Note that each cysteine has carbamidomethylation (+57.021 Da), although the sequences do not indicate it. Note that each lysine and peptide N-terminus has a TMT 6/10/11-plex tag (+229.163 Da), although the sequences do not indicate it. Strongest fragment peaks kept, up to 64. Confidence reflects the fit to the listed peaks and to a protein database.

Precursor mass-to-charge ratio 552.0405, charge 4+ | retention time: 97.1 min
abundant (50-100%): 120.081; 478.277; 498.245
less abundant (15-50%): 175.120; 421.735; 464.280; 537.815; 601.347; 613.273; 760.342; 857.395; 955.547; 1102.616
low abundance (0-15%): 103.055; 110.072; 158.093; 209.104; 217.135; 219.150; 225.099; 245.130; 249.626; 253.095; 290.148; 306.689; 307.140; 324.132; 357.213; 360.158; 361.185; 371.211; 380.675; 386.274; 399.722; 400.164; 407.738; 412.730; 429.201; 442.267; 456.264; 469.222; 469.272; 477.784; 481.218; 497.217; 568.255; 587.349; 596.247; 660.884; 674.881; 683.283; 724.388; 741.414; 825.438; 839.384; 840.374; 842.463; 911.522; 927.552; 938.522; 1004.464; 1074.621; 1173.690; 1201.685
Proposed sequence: RPEETLFVFPFDHADR
Conf.: 99%
PTMs: only the fixed ones; Error: +5.1 ppm; Intensity explained: 85%; Organism: Desulfitobacterium hafniense; Order not shown by the fragments: P2-E3
Annotation: 175.120 = y1 +R | 290.148 = y2 +D | 361.185 = y3 +A | 498.245 = y4 +H | 249.626 = y4++ | 613.273 = y5 +D | 307.140 = y5++ | 760.342 = y6 +F | 380.675 = y6++ | 857.395 = y7 +P | 429.201 = y7++ | 1004.464 = y8 +F | 386.274 = b1 +R | 306.689 = b3++ +PE | 741.414 = b4 +E | 371.211 = b4++ | 842.463 = b5 +T | 421.735 = b5++ | 955.547 = b6 +L | 478.277 = b6++ | 1102.616 = b7 +F | 1201.685 = b8 +V | 601.347 = b8++ | 674.881 = b9++ +F | 158.093 = y1-NH3 | 481.218 = y4-NH3 | 596.247 = y5-NH3 | 839.384 = y7-H2O | 840.374 = y7-NH3 | 724.388 = b4-NH3 | 825.438 = b5-NH3 | 412.730 = b5-H2O++ | 938.522 = b6-NH3 | 469.272 = b6-H2O++ | 927.552 = a6 | 1074.621 = a7 | 1173.690 = a8 | 209.104 = internal-HA | 217.135 = internal-FP-CO | 225.099 = internal-DH-CO | 245.130 = internal-FP | 253.095 = internal-DH | 324.132 = internal-DHA | 360.158 = internal-PFD | 400.164 = internal-FDH | 497.217 = internal-PFDH | 568.255 = internal-PFDHA | 683.283 = internal-PFDHAD | 110.072 = H immonium | 120.081 = F immonium

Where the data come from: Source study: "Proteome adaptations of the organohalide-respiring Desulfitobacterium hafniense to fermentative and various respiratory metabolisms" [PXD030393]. Taxon: Desulfitobacterium hafniense DCB-2. Sample details: strain: DCB-2; material: cells; extract: OFF-Gel peptide fraction; fraction: 02. Peptides were produced with trypsin as the protease. Precursors were fragmented using HCD; instrument: Orbitrap Fusion Lumos.